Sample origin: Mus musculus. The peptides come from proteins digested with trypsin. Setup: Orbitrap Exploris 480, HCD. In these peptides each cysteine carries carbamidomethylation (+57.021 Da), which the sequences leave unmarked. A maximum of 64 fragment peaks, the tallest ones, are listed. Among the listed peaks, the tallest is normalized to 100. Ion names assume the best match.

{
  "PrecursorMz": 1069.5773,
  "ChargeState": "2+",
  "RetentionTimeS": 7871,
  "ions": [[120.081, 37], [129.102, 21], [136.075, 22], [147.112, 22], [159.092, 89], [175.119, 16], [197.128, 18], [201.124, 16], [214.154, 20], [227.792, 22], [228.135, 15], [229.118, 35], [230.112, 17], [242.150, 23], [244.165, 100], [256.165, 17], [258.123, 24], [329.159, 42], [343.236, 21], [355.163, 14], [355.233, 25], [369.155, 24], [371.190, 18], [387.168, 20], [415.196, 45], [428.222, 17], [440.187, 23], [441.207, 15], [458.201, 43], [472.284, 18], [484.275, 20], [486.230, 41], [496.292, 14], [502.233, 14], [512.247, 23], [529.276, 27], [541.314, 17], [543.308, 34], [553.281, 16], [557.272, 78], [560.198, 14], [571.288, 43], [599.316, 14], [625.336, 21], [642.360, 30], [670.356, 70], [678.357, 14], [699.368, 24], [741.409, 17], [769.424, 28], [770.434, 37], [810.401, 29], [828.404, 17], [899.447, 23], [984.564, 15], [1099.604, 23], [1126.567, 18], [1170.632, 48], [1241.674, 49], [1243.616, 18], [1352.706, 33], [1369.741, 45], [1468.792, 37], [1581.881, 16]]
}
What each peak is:
y1	147.112
y2	244.165
y3	343.236
y4	472.284
y5	543.308
y7	770.434
y9	984.564
y10	1099.604
y11	1170.632
y12	1241.674
y13	1369.741
y14	1468.792
y15	1581.881
b2	229.118
b3	415.196
b4	486.230
b5	557.272
b6	670.356
b7	769.424
y1-H2O	129.102
y13-NH3	1352.706
a2	201.124
a5	529.276
a6	642.360
VP internal	197.128
VQ internal	228.135
AAL internal	256.165
WA internal	258.123
WAA internal	329.159
AALV internal	355.233
EWA-H2O internal	369.155
EWA internal	387.168
EWAA internal	458.201
imm W	159.092
Ranking:
  VEWAALVQAADTLNLAEVPK	confident, 99%
Formula: C97H156N24O30
Intensity explained: 67%
Source protein: Multifunctional methyltransferase subunit TRM112-like protein (Trmt112, Q9DCG9)
Location: 49-68
Species: Mus musculus
Order not shown by the fragments: V1-E2, T12-L13, N14-L15